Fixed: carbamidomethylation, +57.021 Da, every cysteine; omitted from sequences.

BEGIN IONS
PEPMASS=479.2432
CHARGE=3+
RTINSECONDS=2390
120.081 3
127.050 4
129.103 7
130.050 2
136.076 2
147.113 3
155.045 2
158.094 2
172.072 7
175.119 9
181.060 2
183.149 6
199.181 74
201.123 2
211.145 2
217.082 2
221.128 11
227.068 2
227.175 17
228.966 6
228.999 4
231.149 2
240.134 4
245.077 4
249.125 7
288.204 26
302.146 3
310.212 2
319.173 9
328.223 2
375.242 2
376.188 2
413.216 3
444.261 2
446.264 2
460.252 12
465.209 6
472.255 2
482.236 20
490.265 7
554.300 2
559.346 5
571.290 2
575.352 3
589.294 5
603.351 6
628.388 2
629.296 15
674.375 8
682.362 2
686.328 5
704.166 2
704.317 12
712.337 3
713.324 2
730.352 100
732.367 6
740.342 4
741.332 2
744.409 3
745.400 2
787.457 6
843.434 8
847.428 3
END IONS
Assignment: KVFDLEDEGDIR [90%]
Chemical formula: C62H98N16O23
Theoretical neutral mass: 1434.6991 Da
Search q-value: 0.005
Neutral mass: 1434.708 Da
Order not fixed by the main ion series: K1-F3, G9-D10
Ions assigned: {"175.119": "y1", "288.204": "y2", "460.252": "y4", "589.294": "y5", "704.317": "y6", "375.242": "b3", "490.265": "b4", "603.351": "b5", "847.428": "b7", "158.094": "y1-NH3", "571.290": "y5-H2O", "211.145": "b2-NH3", "472.255": "b4-H2O", "575.352": "a5", "376.188": "internal-FDL", "120.081": "immonium F"}
Probable second peptide in the scan: LITFYGSR [z=2] - b2 227.175, y3 319.173, b3 328.223, y4 482.236, y6 730.352, y7 843.434

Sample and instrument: Experimental condition: organism: Metallosphaera javensis; material: whole cells; treatment: none (host monoculture). Digestion was done with trypsin. For these measurements the instrument was Orbitrap Exploris 480 and fragmentation was done by HCD.